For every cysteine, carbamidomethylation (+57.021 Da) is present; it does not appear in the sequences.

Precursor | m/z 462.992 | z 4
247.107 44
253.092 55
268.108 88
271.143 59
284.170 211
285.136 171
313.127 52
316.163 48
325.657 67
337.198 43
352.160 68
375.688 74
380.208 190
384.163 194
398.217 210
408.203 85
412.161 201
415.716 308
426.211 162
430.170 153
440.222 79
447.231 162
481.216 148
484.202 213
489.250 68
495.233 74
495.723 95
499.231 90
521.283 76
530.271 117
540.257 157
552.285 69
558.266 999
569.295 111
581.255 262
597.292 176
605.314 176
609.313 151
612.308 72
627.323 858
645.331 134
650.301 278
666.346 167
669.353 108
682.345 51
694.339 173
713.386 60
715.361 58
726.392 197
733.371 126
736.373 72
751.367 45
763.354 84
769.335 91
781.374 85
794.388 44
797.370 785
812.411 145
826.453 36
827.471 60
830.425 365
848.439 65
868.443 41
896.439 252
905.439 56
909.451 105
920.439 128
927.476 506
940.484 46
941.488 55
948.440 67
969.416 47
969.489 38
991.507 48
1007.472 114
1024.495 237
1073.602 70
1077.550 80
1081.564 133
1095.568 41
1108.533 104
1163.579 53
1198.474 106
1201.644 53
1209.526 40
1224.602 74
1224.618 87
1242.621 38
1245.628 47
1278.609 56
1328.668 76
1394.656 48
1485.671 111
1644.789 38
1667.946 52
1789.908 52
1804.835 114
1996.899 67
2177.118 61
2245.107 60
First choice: no reliable match
Precursor neutral mass: 1847.939 Da

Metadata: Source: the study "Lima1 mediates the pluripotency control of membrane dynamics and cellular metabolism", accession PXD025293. The sample under study is from Mus musculus. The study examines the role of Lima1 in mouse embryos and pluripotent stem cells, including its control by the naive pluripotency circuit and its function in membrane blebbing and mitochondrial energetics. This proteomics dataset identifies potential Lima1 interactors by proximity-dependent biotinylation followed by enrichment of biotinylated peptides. Conditions of this sample: treatment: proximity-dependent biotinylation of Lima1 interactors; extract: anti-biotin antibody enrichment of biotinylated peptides. The enzyme used for digestion was trypsin. The measurements were made on timsTOF Pro. Fragment m/z values are singly charged equivalents where a charge could be assigned, and as recorded otherwise.